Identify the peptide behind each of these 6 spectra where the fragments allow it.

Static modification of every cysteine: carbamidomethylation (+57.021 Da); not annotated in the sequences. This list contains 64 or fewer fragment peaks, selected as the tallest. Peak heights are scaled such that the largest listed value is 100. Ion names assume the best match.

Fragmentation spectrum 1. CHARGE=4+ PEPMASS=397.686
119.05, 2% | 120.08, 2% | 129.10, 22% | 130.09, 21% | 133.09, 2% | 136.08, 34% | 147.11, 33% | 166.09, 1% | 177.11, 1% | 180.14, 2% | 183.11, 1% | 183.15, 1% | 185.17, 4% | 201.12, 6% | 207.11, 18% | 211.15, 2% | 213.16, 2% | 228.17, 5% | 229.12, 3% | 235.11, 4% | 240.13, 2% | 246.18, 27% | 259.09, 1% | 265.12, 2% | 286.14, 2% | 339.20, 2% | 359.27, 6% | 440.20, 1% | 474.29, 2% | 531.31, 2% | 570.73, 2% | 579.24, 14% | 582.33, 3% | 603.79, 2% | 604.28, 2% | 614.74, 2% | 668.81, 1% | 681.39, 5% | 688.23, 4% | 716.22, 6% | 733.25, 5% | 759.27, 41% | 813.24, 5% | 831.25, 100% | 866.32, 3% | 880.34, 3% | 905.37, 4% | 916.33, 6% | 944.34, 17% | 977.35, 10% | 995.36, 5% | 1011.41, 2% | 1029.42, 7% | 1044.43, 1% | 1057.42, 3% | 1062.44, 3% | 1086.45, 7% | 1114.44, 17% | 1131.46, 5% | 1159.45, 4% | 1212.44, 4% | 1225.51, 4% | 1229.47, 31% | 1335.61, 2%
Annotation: 129.10 = y1-H2O, 130.09 = y1-NH3, 136.08 = immonium Y, 147.11 = y1, 180.14 = y3²⁺, 185.17 = internal-IV-CO, 201.12 = internal-DI-CO, 207.11 = a2, 213.16 = internal-IV, 228.17 = y2-H2O, 229.12 = internal-DI, 235.11 = b2, 246.18 = y2, 259.09 = internal-EE, 286.14 = internal-LGD, 359.27 = y3, 474.29 = y4, 531.31 = y5, 603.79 = y11-H2O²⁺, 604.28 = y11-NH3²⁺, 668.81 = y12-NH3²⁺, 813.24 = b7-H2O, 831.25 = b7, 916.33 = a8, 944.34 = b8, 1029.42 = a9, 1057.42 = b9, 1086.45 = a10, 1114.44 = b10, 1212.44 = b11-NH3, 1229.47 = b11, 1335.61 = y12-H2O
Sequence: AYEEANDLLGDIVK with a calcium ion in place of two protons (+37.947 Da); the site is not settled [very likely]
From protein: Pyruvate carboxylase (SMACR_05967, A0A8S8ZUM7)
Location: 863-876
Neutral mass: 1586.715 Da

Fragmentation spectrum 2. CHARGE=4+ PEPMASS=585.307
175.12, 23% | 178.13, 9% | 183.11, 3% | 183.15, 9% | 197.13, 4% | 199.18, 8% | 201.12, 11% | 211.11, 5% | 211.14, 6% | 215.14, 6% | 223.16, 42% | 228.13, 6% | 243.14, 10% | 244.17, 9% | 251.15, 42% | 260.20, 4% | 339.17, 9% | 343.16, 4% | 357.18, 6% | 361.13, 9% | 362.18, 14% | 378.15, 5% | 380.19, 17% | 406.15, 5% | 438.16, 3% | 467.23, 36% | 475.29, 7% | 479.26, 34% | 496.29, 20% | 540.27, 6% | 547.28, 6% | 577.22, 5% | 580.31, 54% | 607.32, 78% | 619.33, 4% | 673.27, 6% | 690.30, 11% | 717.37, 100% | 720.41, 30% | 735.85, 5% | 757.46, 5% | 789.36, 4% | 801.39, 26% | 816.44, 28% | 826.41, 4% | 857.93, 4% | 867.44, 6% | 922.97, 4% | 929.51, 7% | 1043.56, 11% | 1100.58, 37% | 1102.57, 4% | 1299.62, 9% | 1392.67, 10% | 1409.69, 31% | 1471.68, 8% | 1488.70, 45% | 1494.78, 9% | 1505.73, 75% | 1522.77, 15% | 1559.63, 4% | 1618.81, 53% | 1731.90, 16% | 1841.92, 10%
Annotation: 175.12 = y1, 215.14 = internal-IE-CO, 223.16 = a2, 228.13 = internal-VQ, 243.14 = internal-IE, 251.15 = b2, 339.17 = internal-EVQ-H2O, 357.18 = internal-EVQ, 362.18 = b3-H2O, 380.19 = b3, 406.15 = internal-GD(-h2o)NH, 467.23 = y3, 479.26 = b4, 540.27 = y14³⁺, 580.31 = y4, 607.32 = b5, 717.37 = y5, 720.41 = b6, 801.39 = y14-NH3²⁺, 816.44 = y6, 857.93 = y15-NH3²⁺, 929.51 = y7, 1043.56 = y8, 1100.58 = y9, 1392.67 = b13-NH3, 1409.69 = b13, 1488.70 = y13-NH3, 1494.78 = a14, 1505.73 = y13, 1522.77 = b14, 1618.81 = y14, 1731.90 = y15
Sequence: HIEVQLLGD(-h2o)NHGNIVHLYER [very likely]
Intensity explained: 81%
Bonds covered: 14 of 19
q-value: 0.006
From protein: Pyruvate carboxylase (SMACR_05967, A0A8S8ZUM7)
Location: 231-250
Neutral mass: 2337.199 Da
Order taken from the database: H1-I2, G8-H11, Y18-E19

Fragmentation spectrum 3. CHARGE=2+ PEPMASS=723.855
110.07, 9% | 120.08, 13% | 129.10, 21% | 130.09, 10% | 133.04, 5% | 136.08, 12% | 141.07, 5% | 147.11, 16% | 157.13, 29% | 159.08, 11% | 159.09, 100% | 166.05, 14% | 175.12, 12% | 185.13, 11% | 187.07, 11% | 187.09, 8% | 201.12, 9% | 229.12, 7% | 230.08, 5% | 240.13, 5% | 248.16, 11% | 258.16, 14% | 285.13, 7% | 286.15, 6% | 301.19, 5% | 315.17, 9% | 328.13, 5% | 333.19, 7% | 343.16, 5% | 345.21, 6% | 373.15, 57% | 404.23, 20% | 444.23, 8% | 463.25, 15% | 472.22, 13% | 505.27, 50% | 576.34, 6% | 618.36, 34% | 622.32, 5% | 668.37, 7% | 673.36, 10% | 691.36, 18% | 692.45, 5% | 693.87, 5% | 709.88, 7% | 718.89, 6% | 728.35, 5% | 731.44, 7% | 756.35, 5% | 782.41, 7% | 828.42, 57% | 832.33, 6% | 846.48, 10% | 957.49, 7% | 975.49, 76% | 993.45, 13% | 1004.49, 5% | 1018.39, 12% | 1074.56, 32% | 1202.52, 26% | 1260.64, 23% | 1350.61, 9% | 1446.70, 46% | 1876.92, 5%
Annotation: 110.07 = immonium H, 120.08 = immonium F, 129.10 = y1-H2O, 130.09 = y1-NH3, 147.11 = y1, 159.08 = a2, 159.09 = immonium W, 187.07 = b2, 201.12 = internal-S(fo)I-CO, 229.12 = internal-S(fo)I, 248.16 = y2, 258.16 = internal-WV-CO, 285.13 = internal-FH, 286.15 = internal-WV, 343.16 = internal-S(fo)IGG, 373.15 = b3, 444.23 = a4, 463.25 = y5, 472.22 = b4, 576.34 = y6, 673.36 = y7-H2O, 691.36 = y7, 756.35 = b6, 828.42 = y8, 957.49 = y9-H2O, 975.49 = y9, 1074.56 = y10, 1260.64 = y11, 1446.70 = prec
Sequence: GEWVFHS(fo)IGGTTK [very likely]
Intensity explained: 62%
Bonds covered: 9 of 12
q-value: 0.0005
From protein: Biotin carboxylase (SMACR_09567, A0A8S8ZG96)
Location: 1483-1495
Neutral mass: 1445.695 Da
Order taken from the database: G1-E2, G9-T11

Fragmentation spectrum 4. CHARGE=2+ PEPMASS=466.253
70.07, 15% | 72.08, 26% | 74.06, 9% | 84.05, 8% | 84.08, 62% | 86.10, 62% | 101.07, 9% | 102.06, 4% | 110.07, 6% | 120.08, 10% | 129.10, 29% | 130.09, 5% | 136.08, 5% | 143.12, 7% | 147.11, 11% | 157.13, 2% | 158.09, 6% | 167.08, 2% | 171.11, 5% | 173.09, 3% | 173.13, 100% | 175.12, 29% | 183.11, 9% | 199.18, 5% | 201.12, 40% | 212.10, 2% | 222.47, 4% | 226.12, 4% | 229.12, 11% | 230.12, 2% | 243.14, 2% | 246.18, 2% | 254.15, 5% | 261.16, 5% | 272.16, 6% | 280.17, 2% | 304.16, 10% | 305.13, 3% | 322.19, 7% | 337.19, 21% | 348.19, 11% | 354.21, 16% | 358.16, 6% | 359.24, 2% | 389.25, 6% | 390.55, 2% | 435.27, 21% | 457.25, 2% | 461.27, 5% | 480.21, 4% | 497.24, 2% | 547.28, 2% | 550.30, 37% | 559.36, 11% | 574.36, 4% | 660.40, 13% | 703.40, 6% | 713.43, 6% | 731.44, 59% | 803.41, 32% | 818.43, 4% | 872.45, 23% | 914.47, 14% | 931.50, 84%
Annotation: 72.08 = immonium V, 84.08 = immonium K-NH3, 86.10 = immonium L/I, 120.08 = immonium F, 158.09 = y1-NH3, 175.12 = y1, 226.12 = b2, 322.19 = y2, 435.27 = y3, 457.25 = prec-H2O²⁺, 480.21 = b5-NH3, 497.24 = b5, 550.30 = y4, 803.41 = y7, 931.50 = prec
Sequence: KN(-nh3)GVDIFR [likely]
Neutral mass: 930.491 Da

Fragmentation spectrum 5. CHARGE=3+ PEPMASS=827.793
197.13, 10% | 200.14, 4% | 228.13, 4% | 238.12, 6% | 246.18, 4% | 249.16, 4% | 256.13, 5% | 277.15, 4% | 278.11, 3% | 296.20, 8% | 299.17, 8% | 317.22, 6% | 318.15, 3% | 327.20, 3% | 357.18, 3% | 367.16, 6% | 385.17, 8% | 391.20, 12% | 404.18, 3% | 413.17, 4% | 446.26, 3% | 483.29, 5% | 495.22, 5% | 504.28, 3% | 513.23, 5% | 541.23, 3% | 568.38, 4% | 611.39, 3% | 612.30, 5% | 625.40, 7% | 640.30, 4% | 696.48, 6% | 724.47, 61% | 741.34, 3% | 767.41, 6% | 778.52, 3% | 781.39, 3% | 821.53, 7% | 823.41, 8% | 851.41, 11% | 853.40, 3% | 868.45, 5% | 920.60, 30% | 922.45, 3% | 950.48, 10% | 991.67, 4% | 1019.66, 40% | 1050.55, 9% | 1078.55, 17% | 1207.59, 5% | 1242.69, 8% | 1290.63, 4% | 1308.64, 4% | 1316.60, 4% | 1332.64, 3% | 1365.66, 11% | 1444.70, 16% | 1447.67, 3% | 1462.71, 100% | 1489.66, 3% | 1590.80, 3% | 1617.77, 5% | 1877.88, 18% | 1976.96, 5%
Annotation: 197.13 = internal-VP, 228.13 = internal-AGV, 238.12 = internal-PGT-H2O, 246.18 = y2, 256.13 = internal-PGT, 296.20 = b3-NH3, 299.17 = internal-AAGV, 317.22 = y3, 327.20 = internal-AIAA, 357.18 = internal-EGAV, 385.17 = internal-PGTE, 446.26 = y4, 513.23 = internal-PGTEGA, 568.38 = b6, 625.40 = b7, 696.48 = a8, 724.47 = b8, 781.39 = y15²⁺, 821.53 = b9, 851.41 = y7, 920.60 = b10, 950.48 = y8, 991.67 = a11, 1019.66 = b11, 1078.55 = y10, 1207.59 = y11, 1290.63 = y12-H2O, 1308.64 = y12, 1365.66 = y13, 1444.70 = y14-H2O, 1462.71 = y14
Sequence: KLAIAAGVPVVPGTEGAVET(fo)FEAVK [very likely]
Intensity explained: 72%
Bonds covered: 15 of 24
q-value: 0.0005
From protein: Pyruvate carboxylase (SMACR_05967, A0A8S8ZUM7)
Location: 144-168
Neutral mass: 2480.357 Da
Order taken from the database: K1-A6, G16-A17, E19-F21, V24-K25

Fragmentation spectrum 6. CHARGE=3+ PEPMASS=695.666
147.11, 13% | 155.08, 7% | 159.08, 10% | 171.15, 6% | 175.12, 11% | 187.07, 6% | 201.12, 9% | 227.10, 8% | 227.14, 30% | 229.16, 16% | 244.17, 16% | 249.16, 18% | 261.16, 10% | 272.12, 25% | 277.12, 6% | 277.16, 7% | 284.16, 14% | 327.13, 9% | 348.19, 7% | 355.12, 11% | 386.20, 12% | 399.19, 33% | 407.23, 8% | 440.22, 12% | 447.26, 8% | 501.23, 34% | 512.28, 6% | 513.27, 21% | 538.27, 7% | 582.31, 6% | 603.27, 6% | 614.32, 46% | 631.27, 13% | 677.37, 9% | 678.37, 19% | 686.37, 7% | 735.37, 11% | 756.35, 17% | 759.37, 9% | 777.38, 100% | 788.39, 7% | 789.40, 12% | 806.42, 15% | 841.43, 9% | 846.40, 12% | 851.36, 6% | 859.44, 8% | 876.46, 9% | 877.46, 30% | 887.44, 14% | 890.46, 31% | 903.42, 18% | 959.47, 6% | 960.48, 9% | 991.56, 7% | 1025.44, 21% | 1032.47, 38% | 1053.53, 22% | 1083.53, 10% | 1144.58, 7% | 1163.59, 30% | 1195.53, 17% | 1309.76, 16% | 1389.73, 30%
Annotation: 147.11 = y1, 159.08 = a2, 187.07 = b2, 201.12 = y2-NH3, 355.12 = internal-DD(-h2o)AA, 386.20 = y4, 440.22 = internal-YLY, 501.23 = y5, 614.32 = y6, 631.27 = internal-PEAGFE, 756.35 = b8, 759.37 = y7-H2O, 777.38 = y7, 890.46 = y8, 903.42 = b9, 1032.47 = b10, 1053.53 = y9, 1195.53 = b11
Sequence: DASKPEAGFEYLYLDD(-h2o)AAK [likely]; else DASKPEAGFEYLYLD(-h2o)DAAK [long shot]
From protein: Biotin carboxylase (SMACR_09567, A0A8S8ZG96)
Location: 1673-1691
Neutral mass: 2083.976 Da

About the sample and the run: The sample originates from Sordaria macrospora. Proteins were proteolysed with trypsin. MS/MS acquired on Q Exactive HF. These are deconvoluted peaks, so an ion of higher charge, the precursor included, can appear at its 1+ m/z.